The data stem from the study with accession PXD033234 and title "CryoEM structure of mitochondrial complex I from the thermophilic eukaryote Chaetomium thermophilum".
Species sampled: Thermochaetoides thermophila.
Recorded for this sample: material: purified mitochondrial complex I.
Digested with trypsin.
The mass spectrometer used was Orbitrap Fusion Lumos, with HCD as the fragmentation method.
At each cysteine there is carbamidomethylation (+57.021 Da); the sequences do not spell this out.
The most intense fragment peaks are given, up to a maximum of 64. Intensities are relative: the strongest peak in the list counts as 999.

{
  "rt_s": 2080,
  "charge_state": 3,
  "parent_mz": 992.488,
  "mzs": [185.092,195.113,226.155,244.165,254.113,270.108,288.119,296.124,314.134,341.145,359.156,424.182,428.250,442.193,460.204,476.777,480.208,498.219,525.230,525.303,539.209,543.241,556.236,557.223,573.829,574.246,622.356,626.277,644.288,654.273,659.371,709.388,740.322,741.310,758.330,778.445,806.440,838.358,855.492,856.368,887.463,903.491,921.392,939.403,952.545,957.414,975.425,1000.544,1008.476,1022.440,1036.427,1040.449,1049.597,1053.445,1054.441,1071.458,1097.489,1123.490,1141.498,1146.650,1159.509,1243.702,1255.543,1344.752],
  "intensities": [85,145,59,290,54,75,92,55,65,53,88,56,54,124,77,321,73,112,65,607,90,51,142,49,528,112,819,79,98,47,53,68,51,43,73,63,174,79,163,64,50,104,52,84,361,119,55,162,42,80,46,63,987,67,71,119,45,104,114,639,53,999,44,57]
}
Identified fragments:
mz,ion
244.165,y_2 +PK
659.371,y_6
855.492,y_8 +PV
428.250,y_8++
952.545,y_9 +P
476.777,y_9++
1049.597,y_10 +P
525.303,y_10++
1146.650,y_11 +P
573.829,y_11++
1243.702,y_12 +P
622.356,y_12++
1344.752,y_13 +T
288.119,b_3 +ASE
359.156,b_4 +A
460.204,b_5 +T
574.246,b_6 +N
758.330,b_8 +PS
1071.458,b_11 +PSE
1255.543,b_13 +PS
226.155,y_2-H2O
270.108,b_3-H2O
341.145,b_4-H2O
442.193,b_5-H2O
556.236,b_6-H2O
557.223,b_6-NH3
654.273,b_7-NH3
740.322,b_8-H2O
741.310,b_8-NH3
838.358,b_9-NH3
1053.445,b_11-H2O
1054.441,b_11-NH3
185.092,PS internal
195.113,PP internal
296.124,PSE-H2O internal
314.134,PSE internal
498.219,PSPSE internal
Match: ASEATNPSPSEPSSSTTTPPPPPVTSNLPK (prob. 0.99)
Monoisotopic mass: 2974.4407 Da
Explained intensity: 79%
Backbone bonds with an ion: 15 of 29
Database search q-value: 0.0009
Precursor neutral mass: 2974.442 Da
Order not fixed by the main ion series: A1-E3, P7-S8, P9-E11, P12-S13, S14-T17, P23-V24, T25-L28, P29-K30